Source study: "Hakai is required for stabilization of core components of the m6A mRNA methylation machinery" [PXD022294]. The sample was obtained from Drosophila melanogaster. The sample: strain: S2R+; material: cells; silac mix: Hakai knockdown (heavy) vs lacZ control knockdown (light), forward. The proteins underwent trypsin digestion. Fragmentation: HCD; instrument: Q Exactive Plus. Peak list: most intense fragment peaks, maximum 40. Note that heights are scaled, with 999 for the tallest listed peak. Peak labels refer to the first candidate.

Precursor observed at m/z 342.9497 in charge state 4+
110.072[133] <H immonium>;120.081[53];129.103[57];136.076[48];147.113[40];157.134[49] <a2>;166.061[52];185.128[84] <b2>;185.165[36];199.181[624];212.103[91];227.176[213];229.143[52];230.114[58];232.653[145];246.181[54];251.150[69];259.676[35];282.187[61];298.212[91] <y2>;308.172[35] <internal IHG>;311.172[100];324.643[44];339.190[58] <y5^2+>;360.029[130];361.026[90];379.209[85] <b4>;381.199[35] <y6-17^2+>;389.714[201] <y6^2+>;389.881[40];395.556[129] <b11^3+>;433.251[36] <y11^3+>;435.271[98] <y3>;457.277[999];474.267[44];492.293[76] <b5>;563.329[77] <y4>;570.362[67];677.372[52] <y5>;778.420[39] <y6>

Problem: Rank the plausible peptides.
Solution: {"AIHGLVTNQHLR(+10)": "high, 99%"}

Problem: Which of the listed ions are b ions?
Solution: b2, b4, b5 and b11.